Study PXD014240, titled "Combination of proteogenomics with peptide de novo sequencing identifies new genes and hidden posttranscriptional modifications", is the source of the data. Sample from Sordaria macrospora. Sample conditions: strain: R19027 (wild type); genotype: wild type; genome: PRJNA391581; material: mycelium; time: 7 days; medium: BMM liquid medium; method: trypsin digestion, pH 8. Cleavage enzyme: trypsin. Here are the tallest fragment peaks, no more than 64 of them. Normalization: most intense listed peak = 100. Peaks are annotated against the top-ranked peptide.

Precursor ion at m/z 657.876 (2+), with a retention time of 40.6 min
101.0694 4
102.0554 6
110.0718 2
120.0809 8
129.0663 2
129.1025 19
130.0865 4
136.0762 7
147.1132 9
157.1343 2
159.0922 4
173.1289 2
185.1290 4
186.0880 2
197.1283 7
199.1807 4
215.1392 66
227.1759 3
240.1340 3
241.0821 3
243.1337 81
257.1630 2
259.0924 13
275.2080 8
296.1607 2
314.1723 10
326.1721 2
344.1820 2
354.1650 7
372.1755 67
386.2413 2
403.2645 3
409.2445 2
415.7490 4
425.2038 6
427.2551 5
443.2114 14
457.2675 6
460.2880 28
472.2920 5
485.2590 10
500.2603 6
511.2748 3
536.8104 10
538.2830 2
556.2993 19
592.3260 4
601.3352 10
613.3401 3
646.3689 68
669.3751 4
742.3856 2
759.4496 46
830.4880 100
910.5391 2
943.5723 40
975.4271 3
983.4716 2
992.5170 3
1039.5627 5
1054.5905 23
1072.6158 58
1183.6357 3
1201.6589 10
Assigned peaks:
y1 +K: 147.11
y2 +K: 275.21
y3 +Q: 403.26
y4 +G: 460.29
y5 +W: 646.37
y6 +I: 759.45
y7 +A: 830.49
y7²⁺: 415.75
y8 +I: 943.57
y8²⁺: 472.29
y9 +E: 1072.62
y9²⁺: 536.81
y10 +E: 1201.66
y10²⁺: 601.34
b2 +LE: 243.13
b3 +E: 372.18
b4 +I: 485.26
b5 +A: 556.30
b6 +I: 669.38
y1-H2O: 129.10
y1-NH3: 130.09
y3-NH3: 386.24
y9-H2O: 1054.59
y10-H2O: 1183.64
y10-H2O²⁺: 592.33
b3-H2O: 354.17
b5-H2O: 538.28
a2: 215.14
a3: 344.18
a4: 457.27
int. IA-CO: 157.13
int. IA: 185.13
int. GQ: 186.09
int. EE-H2O: 241.08
int. QK: 257.16
int. EE: 259.09
int. EIA-H2O: 296.16
int. EIA: 314.17
int. EIAI: 427.26
int. EEIA: 443.21
int. WGQK: 500.26
imm(Q): 101.07
imm(E): 102.06
imm(W): 159.09
Proposed peptides:
* LEEIAIWGQKK [confident, 99%]
PTMs: none
Chemical formula: C61H99N15O17
Matched intensity: 92%
Cleavages seen: 10 of 10
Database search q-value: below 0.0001
Precursor neutral mass: 1313.737 Da